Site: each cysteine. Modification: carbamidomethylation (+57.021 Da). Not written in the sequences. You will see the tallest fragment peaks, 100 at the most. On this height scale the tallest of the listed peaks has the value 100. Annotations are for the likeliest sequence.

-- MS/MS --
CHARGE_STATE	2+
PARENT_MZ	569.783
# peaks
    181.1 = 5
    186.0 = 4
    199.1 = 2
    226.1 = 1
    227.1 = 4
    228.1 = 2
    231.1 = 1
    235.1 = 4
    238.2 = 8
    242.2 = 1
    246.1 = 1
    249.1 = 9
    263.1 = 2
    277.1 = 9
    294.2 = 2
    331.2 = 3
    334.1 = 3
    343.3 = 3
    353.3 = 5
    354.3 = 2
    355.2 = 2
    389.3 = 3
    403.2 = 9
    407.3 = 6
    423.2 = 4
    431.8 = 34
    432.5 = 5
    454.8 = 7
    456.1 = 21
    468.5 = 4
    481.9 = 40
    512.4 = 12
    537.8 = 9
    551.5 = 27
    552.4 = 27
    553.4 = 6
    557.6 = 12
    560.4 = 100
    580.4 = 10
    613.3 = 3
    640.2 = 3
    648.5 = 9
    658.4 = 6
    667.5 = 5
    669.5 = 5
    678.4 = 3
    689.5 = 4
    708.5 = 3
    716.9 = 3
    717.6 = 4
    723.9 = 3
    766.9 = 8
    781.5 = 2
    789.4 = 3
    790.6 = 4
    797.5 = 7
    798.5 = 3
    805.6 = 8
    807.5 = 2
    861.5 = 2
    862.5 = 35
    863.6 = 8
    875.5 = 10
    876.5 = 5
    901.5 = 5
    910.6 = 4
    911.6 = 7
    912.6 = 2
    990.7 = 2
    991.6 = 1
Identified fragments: 181.1 [y1 +R(+6.02)] | 238.2 [y2 +G] | 353.3 [y3 +D] | 580.4 [y5 +VQ] | 708.5 [y6 +Q] | 805.6 [y7 +P] | 862.5 [y8 +G] | 431.8 [y8²⁺] | 277.1 [b2 +FE] | 334.1 [b3 +G] | 658.4 [b6 +PQV] | 901.5 [b8 +QD] | 249.1 [a2] | 403.2 [a4 or y7²⁺] | 560.4 [precursor-H2O²⁺] | 863.6 [y8 13C]
Call: FEGPQVQDGR(+6.02) (confidence 99%)
Calculated mass: 1137.5510 Da; Source protein: Galactosylgalactosylxylosylprotein 3-beta-glucuronosyltransferase 3 (B3GAT3, O94766); Position in protein: 226-235

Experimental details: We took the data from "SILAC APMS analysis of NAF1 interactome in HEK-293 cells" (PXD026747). The sample is from Homo sapiens. Sample conditions: strain: Flp-In T-REx 293; material: cells; time: 3 h induction. Proteolytic enzyme: trypsin. The experiment used LTQ Orbitrap Elite as its mass spectrometer. Fragments were measured at unit resolution, so match them within 0.5 m/z.